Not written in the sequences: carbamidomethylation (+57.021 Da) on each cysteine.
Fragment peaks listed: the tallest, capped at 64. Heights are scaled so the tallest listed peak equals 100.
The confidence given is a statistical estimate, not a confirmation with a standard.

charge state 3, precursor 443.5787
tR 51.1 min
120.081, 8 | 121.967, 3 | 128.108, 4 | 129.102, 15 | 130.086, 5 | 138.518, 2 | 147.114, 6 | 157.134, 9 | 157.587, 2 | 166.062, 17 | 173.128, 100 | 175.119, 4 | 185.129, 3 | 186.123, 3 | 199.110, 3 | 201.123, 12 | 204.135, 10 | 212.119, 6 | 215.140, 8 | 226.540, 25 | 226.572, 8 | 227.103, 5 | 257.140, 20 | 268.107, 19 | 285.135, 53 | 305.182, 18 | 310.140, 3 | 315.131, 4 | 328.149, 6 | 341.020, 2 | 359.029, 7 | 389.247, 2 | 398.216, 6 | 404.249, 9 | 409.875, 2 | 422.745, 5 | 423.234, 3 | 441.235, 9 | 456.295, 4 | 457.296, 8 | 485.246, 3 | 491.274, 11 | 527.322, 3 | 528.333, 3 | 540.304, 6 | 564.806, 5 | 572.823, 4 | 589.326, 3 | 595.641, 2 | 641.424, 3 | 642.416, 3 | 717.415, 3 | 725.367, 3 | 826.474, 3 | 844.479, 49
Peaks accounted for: 147.11 (y1), 204.14 (y2), 305.18 (y3), 404.25 (y4), 844.48 (y8), 422.75 (y8^2+), 491.27 (y9^2+), 564.81 (y10^2+), 201.12 (b2), 485.25 (b4), 129.10 (y1-H2O), 130.09 (y1-NH3), 186.12 (y2-H2O), 826.47 (y8-H2O), 173.13 (a2), 199.11 (internal PE-CO), 215.14 (internal TL), 227.10 (internal PE), 257.14 (internal FH-CO), 285.14 (internal FH), 310.14 (internal PET-H2O), 328.15 (internal PET), 398.22 (internal LFH), 441.24 (internal PETL), 540.30 (internal PETLV), 120.08 (immonium F)
Putative peptide: SLFHPETLVTGK
Certainty: high, 99%
Molecular formula: C61H97N15O18
Theoretical neutral mass: 1327.7136 Da
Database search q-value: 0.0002
Precursor neutral mass: 1327.714 Da

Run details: The biological source of the sample is Fomitopsis pinicola. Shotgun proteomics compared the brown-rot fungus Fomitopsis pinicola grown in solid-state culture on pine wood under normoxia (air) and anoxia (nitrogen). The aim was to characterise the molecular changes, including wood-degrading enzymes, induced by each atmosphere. Cleavage enzyme: trypsin. Measurements were performed with Orbitrap Exploris 480 as the instrument.